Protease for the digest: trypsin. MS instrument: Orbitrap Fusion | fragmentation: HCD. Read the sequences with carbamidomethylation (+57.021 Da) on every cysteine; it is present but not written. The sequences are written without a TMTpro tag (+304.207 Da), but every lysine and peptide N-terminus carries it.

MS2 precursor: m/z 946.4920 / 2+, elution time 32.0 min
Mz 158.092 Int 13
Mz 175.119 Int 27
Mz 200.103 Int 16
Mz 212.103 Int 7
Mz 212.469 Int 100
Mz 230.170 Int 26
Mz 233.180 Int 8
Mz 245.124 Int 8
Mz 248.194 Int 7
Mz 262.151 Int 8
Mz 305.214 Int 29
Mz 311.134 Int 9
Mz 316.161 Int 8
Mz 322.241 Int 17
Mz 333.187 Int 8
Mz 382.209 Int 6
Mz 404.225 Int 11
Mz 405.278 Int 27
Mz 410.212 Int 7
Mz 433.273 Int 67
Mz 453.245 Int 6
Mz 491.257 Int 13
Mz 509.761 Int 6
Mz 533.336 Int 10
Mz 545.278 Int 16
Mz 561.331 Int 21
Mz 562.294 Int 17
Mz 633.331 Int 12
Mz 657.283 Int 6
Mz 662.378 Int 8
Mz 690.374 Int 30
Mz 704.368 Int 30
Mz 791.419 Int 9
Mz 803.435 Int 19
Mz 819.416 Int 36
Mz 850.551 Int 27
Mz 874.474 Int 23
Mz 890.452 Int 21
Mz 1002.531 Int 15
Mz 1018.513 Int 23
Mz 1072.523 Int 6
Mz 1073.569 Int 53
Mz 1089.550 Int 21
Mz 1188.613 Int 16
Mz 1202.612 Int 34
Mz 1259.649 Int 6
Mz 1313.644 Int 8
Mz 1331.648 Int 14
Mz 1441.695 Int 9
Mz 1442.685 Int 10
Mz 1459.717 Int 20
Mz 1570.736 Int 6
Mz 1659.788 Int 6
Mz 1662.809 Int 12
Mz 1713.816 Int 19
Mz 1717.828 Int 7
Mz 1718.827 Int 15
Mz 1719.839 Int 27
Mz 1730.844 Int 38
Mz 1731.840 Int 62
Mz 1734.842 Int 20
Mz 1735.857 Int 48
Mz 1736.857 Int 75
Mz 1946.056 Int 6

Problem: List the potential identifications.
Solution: QQEEAQAVAAASAASR - confident

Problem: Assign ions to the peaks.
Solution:
mz,ion
433.273,b_1
1073.569,y_12
819.416,b_4
1202.612,y_13
704.368,y_8
690.374,b_3
305.214,whole tag
405.278,a_1
175.119,y_1
1018.513,b_6
874.474,y_10
890.452,b_5
561.331,b_2
1089.550,b_7
1459.717,y_15
803.435,y_9
562.294,y_6
1188.613,b_8
200.103,internal AQ
1002.531,y_11
1331.648,y_14
158.092,y_1-NH3
491.257,y_5
633.331,y_7
404.225,y_4
533.336,a_2
1442.685,y_15-NH3
791.419,a_4
1441.695,y_15-H2O
262.151,y_2
245.124,y_2-NH3
662.378,a_3
333.187,y_3
316.161,y_3-NH3
1072.523,b_7-NH3
1259.649,b_9